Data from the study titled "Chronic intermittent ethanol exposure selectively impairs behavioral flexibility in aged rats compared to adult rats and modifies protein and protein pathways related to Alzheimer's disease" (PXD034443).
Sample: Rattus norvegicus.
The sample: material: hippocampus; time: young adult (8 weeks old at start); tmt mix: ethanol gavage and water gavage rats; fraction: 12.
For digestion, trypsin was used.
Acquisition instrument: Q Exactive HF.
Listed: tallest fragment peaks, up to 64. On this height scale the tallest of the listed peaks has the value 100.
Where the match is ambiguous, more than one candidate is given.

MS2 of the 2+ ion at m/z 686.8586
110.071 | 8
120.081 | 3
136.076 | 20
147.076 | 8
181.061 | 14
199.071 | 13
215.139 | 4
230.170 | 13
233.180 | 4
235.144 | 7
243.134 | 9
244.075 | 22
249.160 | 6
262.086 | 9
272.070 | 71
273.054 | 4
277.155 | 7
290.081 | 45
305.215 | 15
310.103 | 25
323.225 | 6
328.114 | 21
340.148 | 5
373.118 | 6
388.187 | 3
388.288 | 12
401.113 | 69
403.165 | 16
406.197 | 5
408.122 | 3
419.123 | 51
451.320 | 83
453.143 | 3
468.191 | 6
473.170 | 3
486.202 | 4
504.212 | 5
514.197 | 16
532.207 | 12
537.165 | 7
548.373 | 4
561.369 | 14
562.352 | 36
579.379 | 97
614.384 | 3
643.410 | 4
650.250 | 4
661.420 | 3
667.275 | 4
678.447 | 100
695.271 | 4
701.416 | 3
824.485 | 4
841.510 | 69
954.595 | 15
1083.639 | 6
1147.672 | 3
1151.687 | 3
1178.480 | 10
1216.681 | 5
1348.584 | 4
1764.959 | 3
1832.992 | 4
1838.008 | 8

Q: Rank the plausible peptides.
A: EC(cam)ELYVQK(tmtpro)
Probability correct: 0.99
Other candidates: -

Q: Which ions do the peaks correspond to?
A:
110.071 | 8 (unknown)
120.081 | 3 (unknown)
136.076 | 20 (Imm-Y)
147.076 | 8 (unknown)
181.061 | 14 (unknown)
199.071 | 13 (unknown)
215.139 | 4 (EL-CO internal)
230.170 | 13 (unknown)
233.180 | 4 (unknown)
235.144 | 7 (unknown)
243.134 | 9 (EL internal)
244.075 | 22 (unknown)
249.160 | 6 (LY-CO internal)
262.086 | 9 (a2+)
272.070 | 71 (b2-H2O+)
273.054 | 4 (unknown)
277.155 | 7 (LY internal)
290.081 | 45 (b2+)
305.215 | 15 (tag ion)
310.103 | 25 (unknown)
323.225 | 6 (unknown)
328.114 | 21 (unknown)
340.148 | 5 (unknown)
373.118 | 6 (unknown)
388.187 | 3 (ELY-H2O internal)
388.288 | 12 (unknown)
401.113 | 69 (b3-H2O+)
403.165 | 16 (C(cam)EL internal)
406.197 | 5 (ELY internal)
408.122 | 3 (unknown)
419.123 | 51 (b3+)
451.320 | 83 (y1+)
453.143 | 3 (unknown)
468.191 | 6 (unknown)
473.170 | 3 (unknown)
486.202 | 4 (unknown)
504.212 | 5 (a4+)
514.197 | 16 (b4-H2O+)
532.207 | 12 (b4+)
537.165 | 7 (unknown)
548.373 | 4 (unknown)
561.369 | 14 (y2-H2O+)
562.352 | 36 (y2-NH3+)
579.379 | 97 (y2+)
614.384 | 3 (unknown)
643.410 | 4 (unknown)
650.250 | 4 (unknown)
661.420 | 3 (y3-NH3+)
667.275 | 4 (a5+)
678.447 | 100 (y3+)
695.271 | 4 (b5+)
701.416 | 3 (unknown)
824.485 | 4 (y4-NH3+)
841.510 | 69 (y4+)
954.595 | 15 (y5+)
1083.639 | 6 (y6+)
1147.672 | 3 (unknown)
1151.687 | 3 (unknown)
1178.480 | 10 (unknown)
1216.681 | 5 (unknown)
1348.584 | 4 (unknown)
1764.959 | 3 (unknown)
1832.992 | 4 (unknown)
1838.008 | 8 (unknown)

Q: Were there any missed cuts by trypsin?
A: Count: 0.